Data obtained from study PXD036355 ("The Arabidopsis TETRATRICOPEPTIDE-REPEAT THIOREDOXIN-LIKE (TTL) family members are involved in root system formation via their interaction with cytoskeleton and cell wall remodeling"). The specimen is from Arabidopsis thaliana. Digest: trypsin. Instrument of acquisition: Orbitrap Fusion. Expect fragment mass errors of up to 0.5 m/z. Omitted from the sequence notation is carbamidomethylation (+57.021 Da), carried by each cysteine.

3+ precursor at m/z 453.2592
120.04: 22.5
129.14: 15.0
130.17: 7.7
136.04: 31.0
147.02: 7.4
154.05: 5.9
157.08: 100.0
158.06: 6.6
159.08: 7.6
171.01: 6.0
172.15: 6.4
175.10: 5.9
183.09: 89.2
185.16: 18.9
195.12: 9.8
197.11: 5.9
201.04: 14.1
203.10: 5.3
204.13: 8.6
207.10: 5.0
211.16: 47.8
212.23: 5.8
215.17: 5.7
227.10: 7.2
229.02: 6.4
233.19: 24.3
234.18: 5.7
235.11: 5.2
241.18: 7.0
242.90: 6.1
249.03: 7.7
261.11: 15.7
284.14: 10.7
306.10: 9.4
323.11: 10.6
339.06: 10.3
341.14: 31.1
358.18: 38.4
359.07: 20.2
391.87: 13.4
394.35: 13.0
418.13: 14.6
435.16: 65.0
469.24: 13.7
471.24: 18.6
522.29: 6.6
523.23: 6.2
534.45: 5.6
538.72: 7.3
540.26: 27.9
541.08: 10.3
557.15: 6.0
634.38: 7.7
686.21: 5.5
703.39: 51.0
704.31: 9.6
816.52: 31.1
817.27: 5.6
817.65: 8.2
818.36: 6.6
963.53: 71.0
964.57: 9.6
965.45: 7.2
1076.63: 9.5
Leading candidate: ALPIFLYAQGHK
Reliability: about even, 50%
Close rivals: AIPIFLYAQGHK - about even, 50%
Peaks accounted for, assuming the first:
120.04: imm F
129.14: y(1)-H2O
136.04: imm Y
147.02: y(1)
157.08: a(2)
185.16: b(2)
284.14: y(2)
323.11: y(3)-H2O
341.14: y(3)
391.87: y(10) 3+
469.24: y(4)
522.29: y(5)-H2O
538.72: y(9) 2+
540.26: y(5)
541.08: y(5) isotope
703.39: y(6)
704.31: y(6) isotope
816.52: y(7)
818.36: b(7)
963.53: y(8)
964.57: y(8) isotope
1076.63: y(9)